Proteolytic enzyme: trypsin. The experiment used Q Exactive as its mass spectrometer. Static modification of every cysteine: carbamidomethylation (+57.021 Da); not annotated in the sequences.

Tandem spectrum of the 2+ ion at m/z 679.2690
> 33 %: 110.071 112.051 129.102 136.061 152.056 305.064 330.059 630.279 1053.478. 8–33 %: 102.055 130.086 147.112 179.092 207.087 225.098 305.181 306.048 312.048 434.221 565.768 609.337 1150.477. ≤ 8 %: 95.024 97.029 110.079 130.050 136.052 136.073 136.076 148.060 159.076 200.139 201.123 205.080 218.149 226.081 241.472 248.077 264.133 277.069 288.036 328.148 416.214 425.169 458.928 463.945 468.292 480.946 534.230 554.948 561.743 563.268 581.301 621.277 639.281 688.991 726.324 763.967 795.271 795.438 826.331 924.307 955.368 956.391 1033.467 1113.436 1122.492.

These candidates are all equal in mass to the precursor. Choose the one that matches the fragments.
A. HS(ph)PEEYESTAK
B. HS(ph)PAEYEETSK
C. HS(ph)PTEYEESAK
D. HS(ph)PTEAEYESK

C
Matched b and y ions: 4 for A, 3 for B, 10 for C and 5 for D.

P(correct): 0.99
Labelled peaks: 147.112 y1 +K, 218.149 y2 +A, 305.181 y3 +S, 434.221 y4 +E, 563.268 y5 +E, 726.324 y6 +Y, 1053.478 y9 +PTE, 305.064 b2 +HS(ph), 795.271 b6, 924.307 b7 +E, 129.102 y1-H2O, 130.086 y1-NH3, 200.139 y2-H2O, 201.123 y2-NH3, 416.214 y4-H2O, 1122.492 y10-H3PO4, 561.743 y10-H3PO4++, 207.087 b2-H3PO4, 534.230 b5-H3PO4, 826.331 b7-H3PO4, 955.368 b8-H3PO4, 1113.436 b10-H3PO4, 277.069 a2, 630.279 precursor-H3PO4++, 159.076 int SA, 328.148 int PTE, 102.055 immonium E, 110.071 immonium H, 136.076 immonium Y